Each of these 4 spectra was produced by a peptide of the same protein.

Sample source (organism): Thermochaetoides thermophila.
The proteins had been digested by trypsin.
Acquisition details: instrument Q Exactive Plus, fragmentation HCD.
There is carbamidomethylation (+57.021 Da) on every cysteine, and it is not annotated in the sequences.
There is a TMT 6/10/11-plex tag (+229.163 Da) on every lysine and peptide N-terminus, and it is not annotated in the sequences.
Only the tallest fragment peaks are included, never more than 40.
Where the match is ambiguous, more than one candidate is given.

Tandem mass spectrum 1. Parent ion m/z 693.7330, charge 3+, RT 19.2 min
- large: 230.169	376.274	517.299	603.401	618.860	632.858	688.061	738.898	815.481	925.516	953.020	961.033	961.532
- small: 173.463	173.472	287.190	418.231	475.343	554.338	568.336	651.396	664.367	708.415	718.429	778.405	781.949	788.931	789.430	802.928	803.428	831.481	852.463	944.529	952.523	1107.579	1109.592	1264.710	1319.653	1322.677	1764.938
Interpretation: GMVFNKEPDGAVK
Match probability: 99%
Peak annotations: y(4) = 603.401, b(7)^2 = 632.858, y(6) = 815.481, b(9)^2 = 738.898, tag ion = 230.169, precursor-NH3^3 = 688.061, y(1) = 376.274, b(3) = 517.299, b(2) = 418.231, y(10)^2 = 781.949, b(12)^2 = 852.463, b(11)^2 isotope = 803.428, y(2) = 475.343, b(6)^2 = 568.336, y(7) = 944.529, y(11)^2 = 831.481, b(11)^2 = 802.928, y(9)^2 = 708.415, b(4) = 664.367, b(5) = 778.405, y(8)^2 = 651.396, b(7) = 1264.710, b(1) = 287.190, y(5) = 718.429

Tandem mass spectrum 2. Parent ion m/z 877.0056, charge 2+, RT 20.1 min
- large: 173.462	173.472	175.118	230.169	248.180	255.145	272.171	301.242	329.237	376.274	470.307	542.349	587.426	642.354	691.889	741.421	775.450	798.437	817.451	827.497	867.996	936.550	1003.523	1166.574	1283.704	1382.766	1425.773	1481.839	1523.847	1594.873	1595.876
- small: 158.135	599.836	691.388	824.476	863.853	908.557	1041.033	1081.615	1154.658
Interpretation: KYGEAFEVVPR
Match probability: 99%
Peak annotations: b(7)^2 = 642.354, tag ion = 230.169, b(8)^2 = 691.889, b(7) = 1283.704, y(2) = 272.171, y(4) = 470.307, b(9)^2 = 741.421, y(2)-NH3 = 255.145, y(10) = 1166.574, b(8) = 1382.766, b(9) = 1481.839, precursor-H2O^2 = 867.996, b(1) = 587.426, y(7) = 817.451, y(9) = 1003.523, y(1) = 175.118, b(4) = 936.550, a(4) = 908.557, b(6) = 1154.658

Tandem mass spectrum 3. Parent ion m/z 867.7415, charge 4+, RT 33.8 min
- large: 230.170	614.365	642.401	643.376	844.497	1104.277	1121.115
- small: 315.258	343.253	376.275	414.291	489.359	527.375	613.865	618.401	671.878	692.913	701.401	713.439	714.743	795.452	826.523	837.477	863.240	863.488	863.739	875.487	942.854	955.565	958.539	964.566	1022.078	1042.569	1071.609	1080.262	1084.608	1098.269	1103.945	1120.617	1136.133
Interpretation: IALDALEELEVDKVEDLRNPEELK
Match probability: 99%
Peak annotations: y(8)^2 = 614.365, b(16)^2 = 1121.115, y(12)^3 = 643.376, b(4) = 642.401, tag ion = 230.170, y(5) = 844.497, precursor-NH3^4 isotope = 863.739, precursor-NH3^4 = 863.488, b(5) = 713.439, y(23)^3 = 1042.569, y(20)^3 = 942.854, b(1) = 343.253, b(6) = 826.523, b(8) = 1084.608, y(14)^2 = 1071.609, y(1) = 376.275, y(13)^2 = 1022.078, precursor-H2O^4 = 863.240, b(7) = 955.565, b(2) = 414.291, y(14)^3 = 714.743, b(19)^3 = 875.487, y(2) = 489.359, b(18)^3 = 837.477, y(15)^2 = 1136.133, a(1) = 315.258, y(6) = 958.539, y(9)^2 = 671.878, y(12)^2 = 964.566, int EVDK = 701.401, y(16)^3 = 795.452, y(3) = 618.401, b(3) = 527.375

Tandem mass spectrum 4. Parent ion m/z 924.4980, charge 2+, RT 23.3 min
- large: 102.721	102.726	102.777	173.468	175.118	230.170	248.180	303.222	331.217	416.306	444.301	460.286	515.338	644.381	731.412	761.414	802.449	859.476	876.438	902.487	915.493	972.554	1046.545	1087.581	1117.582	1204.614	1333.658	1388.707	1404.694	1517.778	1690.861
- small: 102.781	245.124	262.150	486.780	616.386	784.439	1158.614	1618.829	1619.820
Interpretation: TLAESAGLDATEVVSR
Match probability: 99%
Peak annotations: y(7) = 761.414, precursor-H2O^2 = 915.493, b(9) = 1087.581, y(12) = 1204.614, b(4) = 644.381, tag ion = 230.170, b(1) = 331.217, y(14) = 1404.694, b(2) = 444.301, b(3) = 515.338, y(10) = 1046.545, y(13) = 1333.658, b(5) = 731.412, y(15) = 1517.778, b(7) = 859.476, b(6) = 802.449, y(11) = 1117.582, y(4) = 460.286, b(8) = 972.554, y(1) = 175.118, b(12) = 1388.707, a(1) = 303.222, y(8) = 876.438, a(2) = 416.306, a(4) = 616.386, y(2) = 262.150, b(10) = 1158.614, b(6)-H2O = 784.439, y(2)-NH3 = 245.124

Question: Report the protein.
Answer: T-complex protein 1 subunit theta-like protein (CTHT_0026160, G0S6B5, Chaetomium thermophilum).

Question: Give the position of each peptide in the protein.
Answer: IALDALEELEVDKVEDLRNPEELK (137-160), GMVFNKEPDGAVK (220-232), KYGEAFEVVPR (440-450), TLAESAGLDATEVVSR (451-466).

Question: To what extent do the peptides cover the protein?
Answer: 12% coverage, from 64 of 547 residues.